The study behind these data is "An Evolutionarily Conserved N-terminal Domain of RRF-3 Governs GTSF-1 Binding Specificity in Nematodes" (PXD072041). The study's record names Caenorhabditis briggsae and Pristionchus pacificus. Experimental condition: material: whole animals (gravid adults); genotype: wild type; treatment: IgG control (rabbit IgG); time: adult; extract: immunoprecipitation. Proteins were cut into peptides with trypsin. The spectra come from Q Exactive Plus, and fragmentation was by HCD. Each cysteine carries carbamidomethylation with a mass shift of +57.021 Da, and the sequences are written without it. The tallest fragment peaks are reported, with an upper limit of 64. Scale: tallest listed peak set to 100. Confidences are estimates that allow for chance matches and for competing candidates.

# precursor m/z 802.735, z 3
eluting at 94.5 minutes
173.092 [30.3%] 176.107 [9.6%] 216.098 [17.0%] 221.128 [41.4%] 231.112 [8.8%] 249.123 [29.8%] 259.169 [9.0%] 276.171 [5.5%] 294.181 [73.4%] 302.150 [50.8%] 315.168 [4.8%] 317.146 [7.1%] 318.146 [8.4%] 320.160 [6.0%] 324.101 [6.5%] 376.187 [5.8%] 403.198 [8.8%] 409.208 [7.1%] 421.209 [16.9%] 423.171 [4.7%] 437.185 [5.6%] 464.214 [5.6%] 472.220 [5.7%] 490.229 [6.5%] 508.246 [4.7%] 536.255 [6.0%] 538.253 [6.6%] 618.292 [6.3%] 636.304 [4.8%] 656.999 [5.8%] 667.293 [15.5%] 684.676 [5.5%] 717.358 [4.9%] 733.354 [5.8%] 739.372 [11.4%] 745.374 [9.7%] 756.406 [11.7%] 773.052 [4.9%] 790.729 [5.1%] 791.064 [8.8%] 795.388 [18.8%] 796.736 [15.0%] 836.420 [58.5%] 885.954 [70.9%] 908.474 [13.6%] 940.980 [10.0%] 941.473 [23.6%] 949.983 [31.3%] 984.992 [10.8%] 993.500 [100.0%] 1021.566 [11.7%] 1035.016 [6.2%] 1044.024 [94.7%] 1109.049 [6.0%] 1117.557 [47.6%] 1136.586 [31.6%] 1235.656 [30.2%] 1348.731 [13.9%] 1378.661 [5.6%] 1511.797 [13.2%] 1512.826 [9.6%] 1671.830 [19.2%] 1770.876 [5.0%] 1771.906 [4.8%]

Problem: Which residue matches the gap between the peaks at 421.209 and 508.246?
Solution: Difference 87.037, in line with serine (S) (residue mass 87.032).

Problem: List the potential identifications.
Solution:
* ATFTSQVCYLVDLLKEEDFK, probability 0.99

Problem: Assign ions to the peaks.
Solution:
b2: 173.092
int. SQ: 216.098
int. TF-CO: 221.128
int. TF-H2O: 231.112
int. TF: 249.123
y2-H2O: 276.171
y2: 294.181
b3-H2O: 302.150
int. SQV: 315.168
int. TSQ: 317.146
b3: 320.160
int. CY: 324.101
b4-H2O: 403.198
y3: 409.208
b4: 421.209
int. VCY: 423.171
int. CYL: 437.185
int. FTSQ: 464.214
b5-H2O: 490.229
b5: 508.246
int. VCYL: 536.255
y4: 538.253
b6-H2O: 618.292
b6: 636.304
y5: 667.293
b7-H2O: 717.358
y18^3: 745.374
y12^2: 756.406
y6: 795.388
prec-H2O^3: 796.736
y13^2: 836.420
y14^2: 885.954
y7: 908.474
y15-H2O^2: 940.980
y15-NH3^2: 941.473
y15^2: 949.983
y16-NH3^2: 984.992
y16^2: 993.500
y8: 1021.566
y17-H2O^2: 1035.016
y17^2: 1044.024
y18-NH3^2: 1109.049
y18^2: 1117.557
y9: 1136.586
y10: 1235.656
y11: 1348.731
y12: 1511.797
y13: 1671.830